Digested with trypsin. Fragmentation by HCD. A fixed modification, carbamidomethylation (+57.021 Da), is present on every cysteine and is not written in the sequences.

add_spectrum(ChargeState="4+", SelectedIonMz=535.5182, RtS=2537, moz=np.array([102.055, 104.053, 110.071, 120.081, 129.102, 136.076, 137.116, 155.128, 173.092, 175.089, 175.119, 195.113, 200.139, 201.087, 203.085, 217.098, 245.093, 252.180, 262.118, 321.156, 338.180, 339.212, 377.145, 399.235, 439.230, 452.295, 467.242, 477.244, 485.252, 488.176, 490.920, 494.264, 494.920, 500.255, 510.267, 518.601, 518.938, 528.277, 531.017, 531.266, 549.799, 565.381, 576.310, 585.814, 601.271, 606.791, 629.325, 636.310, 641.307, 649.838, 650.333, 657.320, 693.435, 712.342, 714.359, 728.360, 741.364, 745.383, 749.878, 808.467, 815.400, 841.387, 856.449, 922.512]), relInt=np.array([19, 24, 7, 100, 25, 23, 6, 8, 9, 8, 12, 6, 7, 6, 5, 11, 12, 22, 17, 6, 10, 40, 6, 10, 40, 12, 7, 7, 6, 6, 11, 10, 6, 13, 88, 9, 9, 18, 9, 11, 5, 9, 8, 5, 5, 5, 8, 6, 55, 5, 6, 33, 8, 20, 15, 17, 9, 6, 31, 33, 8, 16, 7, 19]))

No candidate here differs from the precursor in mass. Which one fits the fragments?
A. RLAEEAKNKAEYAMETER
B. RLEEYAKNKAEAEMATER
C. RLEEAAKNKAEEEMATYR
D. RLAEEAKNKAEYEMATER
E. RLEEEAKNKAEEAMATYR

E - RLEEEAKNKAEEAMATYR. Matching the b and y ions to the spectrum gives 1 for A, 3 for B, 11 for C, 1 for D and 20 for E.

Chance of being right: 99%
Assignments:
immonium E: 102.06
immonium M: 104.05
immonium Y: 136.08
int(AT): 173.09
int(AM-CO): 175.09
y1: 175.12
int(AK): 200.14
int(EA): 201.09
int(AM): 203.09
b2-H2O: 252.18
y5++: 321.16
y2: 338.18
b3: 399.24
y3: 439.23
y13+++: 494.92
b13+++: 500.26
y4: 510.27
b4: 528.28
precursor-H2O++++: 531.02
precursor-NH3++++: 531.27
b9++: 549.80
b10-H2O++: 576.31
a5: 629.33
y5: 641.31
b11++: 649.84
b5: 657.32
y6: 712.34
b12++: 714.36
b6: 728.36
b13-NH3++: 741.36
b13++: 749.88
b14++: 815.40
y7: 841.39
b7: 856.45